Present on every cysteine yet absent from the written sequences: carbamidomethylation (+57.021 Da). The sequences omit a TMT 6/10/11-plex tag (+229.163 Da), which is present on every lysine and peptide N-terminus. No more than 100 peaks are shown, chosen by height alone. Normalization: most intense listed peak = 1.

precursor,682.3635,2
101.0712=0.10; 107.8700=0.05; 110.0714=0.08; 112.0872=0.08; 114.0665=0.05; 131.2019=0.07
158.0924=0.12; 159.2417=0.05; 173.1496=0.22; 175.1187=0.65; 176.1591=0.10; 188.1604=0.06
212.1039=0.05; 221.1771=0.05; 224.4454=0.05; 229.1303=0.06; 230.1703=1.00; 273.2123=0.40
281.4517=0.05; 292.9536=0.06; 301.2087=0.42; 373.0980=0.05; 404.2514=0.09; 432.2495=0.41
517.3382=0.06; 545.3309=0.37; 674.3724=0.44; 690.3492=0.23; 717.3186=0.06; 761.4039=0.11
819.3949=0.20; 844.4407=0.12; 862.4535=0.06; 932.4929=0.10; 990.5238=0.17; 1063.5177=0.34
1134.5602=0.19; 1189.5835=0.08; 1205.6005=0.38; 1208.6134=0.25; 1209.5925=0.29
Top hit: AMIESTQQAR (confidence 0.99)
Modifications: only the fixed ones | Formula: C53[13C]4H99N16[15N]O19S | Mass error: -0.3 ppm | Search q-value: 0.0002 | Neutral mass: 1362.712 Da | Order taken from the database: Q8-A9
Ions assigned:
y1	175.1187
y6	690.3492
y7	819.3949
y9	1063.5177
b1	301.2087
b2	432.2495
b3	545.3309
b4	674.3724
b5	761.4039
b6	862.4535
b7	990.5238
y1-NH3	158.0924
y2-NH3	229.1303
b6-H2O	844.4407
a1	273.2123
a2	404.2514
a3	517.3382
imm Q	101.0712
imm R-NH3	112.0872
whole tag	230.1703

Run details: Sampled organism(s): Homo sapiens. Sample conditions: material: lysate mix of HEK293, K-562, HepG2 cells and placenta; method: kinobeads pull-down, TMT labelled. The proteins had been digested by trypsin.